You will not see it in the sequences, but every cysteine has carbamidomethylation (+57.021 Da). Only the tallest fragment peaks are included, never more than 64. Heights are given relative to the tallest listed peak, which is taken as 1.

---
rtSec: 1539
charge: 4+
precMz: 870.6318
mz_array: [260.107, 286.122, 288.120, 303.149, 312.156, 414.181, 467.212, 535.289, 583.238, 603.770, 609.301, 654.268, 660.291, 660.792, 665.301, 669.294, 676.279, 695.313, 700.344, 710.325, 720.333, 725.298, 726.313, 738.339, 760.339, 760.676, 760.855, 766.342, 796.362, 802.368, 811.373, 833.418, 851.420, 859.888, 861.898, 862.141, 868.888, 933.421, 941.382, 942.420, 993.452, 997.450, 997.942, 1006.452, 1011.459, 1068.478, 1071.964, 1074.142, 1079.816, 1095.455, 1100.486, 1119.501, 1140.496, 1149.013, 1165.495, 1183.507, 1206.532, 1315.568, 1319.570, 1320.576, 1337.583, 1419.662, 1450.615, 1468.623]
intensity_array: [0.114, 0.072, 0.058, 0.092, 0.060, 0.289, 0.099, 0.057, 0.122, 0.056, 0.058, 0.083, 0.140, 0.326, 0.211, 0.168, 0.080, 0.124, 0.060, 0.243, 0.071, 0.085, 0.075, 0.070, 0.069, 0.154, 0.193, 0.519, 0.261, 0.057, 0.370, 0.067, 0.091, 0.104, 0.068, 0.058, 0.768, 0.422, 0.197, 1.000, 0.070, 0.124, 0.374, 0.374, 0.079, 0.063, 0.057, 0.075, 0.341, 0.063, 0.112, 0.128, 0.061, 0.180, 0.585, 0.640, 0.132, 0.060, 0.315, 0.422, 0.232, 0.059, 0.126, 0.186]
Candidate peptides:
1. EISEAAHLCGDPGMQFDTTVNSWHTCSTTAR | confident
Modifications: only the fixed ones
Formula: C144H219N43O52S3
Monoisotopic mass: 3478.4976 Da
Precursor error: +0.1 ppm
Bonds covered: 20 of 30
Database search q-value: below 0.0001
Protein's organism: Myxococcus xanthus
Observed mass: 3478.498 Da
Order not shown by the fragments: E1-H7, S27-R31
Ions assigned: internal MQ (260.11), internal PGM (286.12), internal SEA (288.12), b3-H2O (312.16), internal PGMQ (414.18), y8 2+ (467.21), y5 (535.29), y10 2+ (603.77), b13-H2O 2+ (660.29), y11 2+ (660.79), b13 2+ (669.29), internal PGMQFD (676.28), y6 (695.31), y12 2+ (710.33), b7-H2O (720.33), b7 (738.34), y13 2+ (760.86), y20 3+ (766.34), y7 (796.36), y14-H2O 2+ (802.37), y14 2+ (811.37), b8-H2O (833.42), b8 (851.42), y15-H2O 2+ (859.89), y15 2+ (868.89), y8 (933.42), y16 2+ (942.42), b9-H2O (993.45), y17-H2O 2+ (997.45), y17-NH3 2+ (997.94), y17 2+ (1006.45), b9 (1011.46), b10 (1068.48), y18 2+ (1071.96), y19 2+ (1100.49), y9 (1119.50), y20-NH3 2+ (1140.50), y20 2+ (1149.01), b11-H2O (1165.50), b11 (1183.51), y10 (1206.53), b13-H2O (1319.57), y11 (1320.58), b13 (1337.58), b14-H2O (1450.62), b14 (1468.62)

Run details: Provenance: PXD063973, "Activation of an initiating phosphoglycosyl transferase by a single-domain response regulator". Organism: Myxococcus xanthus DK 1622. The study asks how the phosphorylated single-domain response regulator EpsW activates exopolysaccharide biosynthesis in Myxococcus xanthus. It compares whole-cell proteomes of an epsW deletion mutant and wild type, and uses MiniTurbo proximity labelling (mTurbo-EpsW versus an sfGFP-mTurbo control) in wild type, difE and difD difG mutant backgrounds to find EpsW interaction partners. Sample details: strain: DK1622 background; material: cells. Digest: trypsin. The mass spectrometer used was Orbitrap Exploris 480, with HCD as the fragmentation method.